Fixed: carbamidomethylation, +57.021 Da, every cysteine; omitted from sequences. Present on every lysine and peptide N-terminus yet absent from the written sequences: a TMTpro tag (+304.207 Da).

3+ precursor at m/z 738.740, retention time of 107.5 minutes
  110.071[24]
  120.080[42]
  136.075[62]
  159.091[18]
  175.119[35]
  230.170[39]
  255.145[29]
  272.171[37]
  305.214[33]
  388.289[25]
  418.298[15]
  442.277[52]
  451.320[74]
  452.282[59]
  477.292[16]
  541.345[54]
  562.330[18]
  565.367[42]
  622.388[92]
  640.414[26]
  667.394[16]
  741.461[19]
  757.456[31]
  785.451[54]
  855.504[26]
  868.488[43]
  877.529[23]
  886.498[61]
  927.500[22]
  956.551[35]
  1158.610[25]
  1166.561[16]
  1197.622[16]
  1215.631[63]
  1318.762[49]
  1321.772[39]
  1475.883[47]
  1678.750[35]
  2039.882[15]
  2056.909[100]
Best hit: FIGYTLGSDTNTVVGLPR
Estimated probability: 0.99
Monoisotopic mass: 2213.2017 Da
Measured neutral mass: 2213.198 Da
Stretches of unproven order: S8-D9, G15-L16
Labelled peaks:
  110.071[24] [n/a]
  120.080[42] [imm(F)]
  136.075[62] [imm(Y)]
  159.091[18] [n/a]
  175.119[35] [y1]
  230.170[39] [n/a]
  255.145[29] [y2-NH3]
  272.171[37] [y2]
  305.214[33] [whole tag]
  388.289[25] [n/a]
  418.298[15] [n/a]
  442.277[52] [y4]
  451.320[74] [n/a]
  452.282[59] [b1]
  477.292[16] [n/a]
  541.345[54] [y5]
  562.330[18] [n/a]
  565.367[42] [b2]
  622.388[92] [b3]
  640.414[26] [y6]
  667.394[16] [n/a]
  741.461[19] [y7]
  757.456[31] [a4]
  785.451[54] [b4]
  855.504[26] [y8]
  868.488[43] [b5-H2O]
  877.529[23] [n/a]
  886.498[61] [b5]
  927.500[22] [n/a]
  956.551[35] [y9]
  1158.610[25] [y11]
  1166.561[16] [n/a]
  1197.622[16] [y12-H2O]
  1215.631[63] [y12]
  1318.762[49] [n/a]
  1321.772[39] [n/a]
  1475.883[47] [n/a]
  1678.750[35] [n/a]
  2039.882[15] [n/a]
  2056.909[100] [n/a]

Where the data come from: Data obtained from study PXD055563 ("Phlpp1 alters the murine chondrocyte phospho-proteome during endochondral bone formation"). The sample comes from Mus musculus. Sample details: material: chondrocytes; extract: total protein (unenriched); fraction: 04. Cleaved with trypsin. The mass spectrometer was Orbitrap Fusion Lumos.